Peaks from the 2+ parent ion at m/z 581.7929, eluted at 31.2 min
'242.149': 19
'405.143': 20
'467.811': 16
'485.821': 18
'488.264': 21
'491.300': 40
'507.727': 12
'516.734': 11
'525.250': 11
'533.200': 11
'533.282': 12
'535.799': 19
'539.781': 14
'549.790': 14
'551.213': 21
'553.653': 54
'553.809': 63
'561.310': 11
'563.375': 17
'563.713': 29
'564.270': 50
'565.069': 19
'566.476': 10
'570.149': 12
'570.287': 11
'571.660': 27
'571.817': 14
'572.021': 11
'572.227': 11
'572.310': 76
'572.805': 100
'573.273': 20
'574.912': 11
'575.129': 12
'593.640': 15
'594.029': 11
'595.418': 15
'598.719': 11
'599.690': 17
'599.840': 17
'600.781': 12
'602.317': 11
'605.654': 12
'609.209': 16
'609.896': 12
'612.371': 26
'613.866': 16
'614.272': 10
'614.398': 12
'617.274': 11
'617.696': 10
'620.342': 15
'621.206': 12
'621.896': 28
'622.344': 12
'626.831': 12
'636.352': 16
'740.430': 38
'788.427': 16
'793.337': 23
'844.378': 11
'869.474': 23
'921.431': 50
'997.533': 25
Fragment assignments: {"y7": 921.431, "b6": 740.430, "b5": 612.371, "b8": 997.533, "y6": 793.337, "b7": 869.474, "y4": 551.213, "y3-H2O": 405.143, "precursor-NH3²⁺": 573.273, "b2": 242.149, "precursor-CH4SO²⁺": 549.790, "y8-NH3²⁺": 516.734, "y8²⁺": 525.250, "y4-H2O": 533.200}
First choice: LQKELQEQM(+15.99)
Conf.: secure, 99%
Other candidates: none
Mods: oxidation on M9 | Intensity explained: 23% | Bonds covered: 7 of 8 | Source protein: eIF5-mimic protein 2 (BZW1, Q7L1Q6)

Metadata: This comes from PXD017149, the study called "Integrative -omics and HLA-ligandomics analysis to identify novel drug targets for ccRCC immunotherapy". This sample is of Homo sapiens origin. The sample: material: tumor tissue; clinical group: clear cell renal cell carcinoma; extract: HLA class I peptides (W6/32 immunoprecipitation). The experiment did not involve protease digestion of the sample. MS2 spectra: CID, acquired on LTQ Orbitrap.